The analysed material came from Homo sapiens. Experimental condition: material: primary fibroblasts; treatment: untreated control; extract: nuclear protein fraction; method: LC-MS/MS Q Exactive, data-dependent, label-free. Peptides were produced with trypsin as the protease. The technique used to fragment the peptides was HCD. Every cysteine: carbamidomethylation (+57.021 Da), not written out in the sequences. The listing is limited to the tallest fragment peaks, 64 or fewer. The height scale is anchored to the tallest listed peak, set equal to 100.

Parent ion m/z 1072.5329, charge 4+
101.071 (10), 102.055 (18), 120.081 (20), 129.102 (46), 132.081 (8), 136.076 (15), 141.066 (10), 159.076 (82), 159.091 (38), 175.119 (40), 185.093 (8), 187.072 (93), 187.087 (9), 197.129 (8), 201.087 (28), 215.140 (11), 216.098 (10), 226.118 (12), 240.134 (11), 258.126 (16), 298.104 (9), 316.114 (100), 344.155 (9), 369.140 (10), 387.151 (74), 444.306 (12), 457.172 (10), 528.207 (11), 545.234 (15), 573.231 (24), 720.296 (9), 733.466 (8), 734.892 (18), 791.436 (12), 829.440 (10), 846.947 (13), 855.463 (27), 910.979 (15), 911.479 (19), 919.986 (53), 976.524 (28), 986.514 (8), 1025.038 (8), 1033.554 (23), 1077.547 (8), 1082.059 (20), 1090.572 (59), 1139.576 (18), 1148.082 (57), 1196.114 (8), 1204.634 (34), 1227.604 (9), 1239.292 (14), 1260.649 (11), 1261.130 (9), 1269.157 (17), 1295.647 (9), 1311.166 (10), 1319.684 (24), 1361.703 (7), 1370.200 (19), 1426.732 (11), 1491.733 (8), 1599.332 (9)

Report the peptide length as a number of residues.
It contains 36 residues.

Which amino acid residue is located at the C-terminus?
Arginine, i.e. R.

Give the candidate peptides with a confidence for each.
DAEAWFNEKSKELTTEIDNNIEQISSYKSEITELRR (confidence 99%)

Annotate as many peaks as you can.
imm(Q) = 101.071, imm(E) = 102.055, imm(F) = 120.081, imm(Y) = 136.076, a2 = 159.076, imm(W) = 159.091, y1 = 175.119, b2 = 187.072, internal LT-H2O = 197.129, internal AE = 201.087, internal LT = 215.140, internal AW = 258.126, b3-H2O = 298.104, b3 = 316.114, b4-H2O = 369.140, b4 = 387.151, y3 = 444.306, a5 = 545.234, b5 = 573.231, b6 = 720.296, y12++ = 734.892, y13++ = 791.436, y14-NH3++ = 846.947, y14++ = 855.463, y15-H2O++ = 910.979, y15-NH3++ = 911.479, y15++ = 919.986, y16++ = 976.524, y8-NH3 = 986.514, y17-NH3++ = 1025.038, y17++ = 1033.554, y18-NH3++ = 1082.059, y18++ = 1090.572, y19-NH3++ = 1139.576, y19++ = 1148.082, y20-NH3++ = 1196.114, y20++ = 1204.634, y21-NH3++ = 1260.649, y21++ = 1269.157, y22-NH3++ = 1311.166, y22++ = 1319.684, y23++ = 1370.200, y24++ = 1426.732

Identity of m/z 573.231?
Ion b5 is the peak at m/z 573.231: the first 5 residues (DAEAW), charge 1+.

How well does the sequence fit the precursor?
Compared with the calculated m/z (1072.5317), the error amounts to +1.1 ppm.

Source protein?
Keratin, type I cytoskeletal 10 (KRT10, P13645), residues 335 to 370.